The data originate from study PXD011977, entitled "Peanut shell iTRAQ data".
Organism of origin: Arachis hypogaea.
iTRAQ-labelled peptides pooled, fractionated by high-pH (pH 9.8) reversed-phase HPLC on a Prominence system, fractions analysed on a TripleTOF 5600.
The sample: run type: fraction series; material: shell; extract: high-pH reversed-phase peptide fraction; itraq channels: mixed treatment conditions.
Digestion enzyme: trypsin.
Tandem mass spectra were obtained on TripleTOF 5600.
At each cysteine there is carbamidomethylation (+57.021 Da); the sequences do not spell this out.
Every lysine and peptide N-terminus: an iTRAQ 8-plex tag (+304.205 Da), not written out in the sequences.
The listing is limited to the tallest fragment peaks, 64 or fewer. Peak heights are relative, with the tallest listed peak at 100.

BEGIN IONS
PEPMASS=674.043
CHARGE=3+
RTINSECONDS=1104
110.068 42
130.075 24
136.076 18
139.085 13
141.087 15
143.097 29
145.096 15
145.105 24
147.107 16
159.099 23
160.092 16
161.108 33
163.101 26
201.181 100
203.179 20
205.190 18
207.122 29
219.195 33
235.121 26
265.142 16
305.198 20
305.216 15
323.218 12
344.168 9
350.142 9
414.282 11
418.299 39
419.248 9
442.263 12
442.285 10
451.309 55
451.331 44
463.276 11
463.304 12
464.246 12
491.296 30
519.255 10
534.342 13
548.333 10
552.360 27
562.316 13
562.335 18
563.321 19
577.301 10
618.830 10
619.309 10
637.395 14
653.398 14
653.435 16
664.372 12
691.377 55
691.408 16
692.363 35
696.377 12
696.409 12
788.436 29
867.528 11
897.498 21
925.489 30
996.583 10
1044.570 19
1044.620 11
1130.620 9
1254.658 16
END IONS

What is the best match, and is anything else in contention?
WAEPHVETITTK [99%]

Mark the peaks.
552.360 [y2], 996.583 [y6], 548.333 [y7^2], 491.296 [b1], 562.335 [b2], 691.377 [b3], 788.436 [b4], 925.489 [b5], 577.301 [b7^2], 1254.658 [b8], 618.830 [b8-H2O^2], 463.304 [a1], 534.342 [a2], 897.498 [a5], 305.216 [tag ion]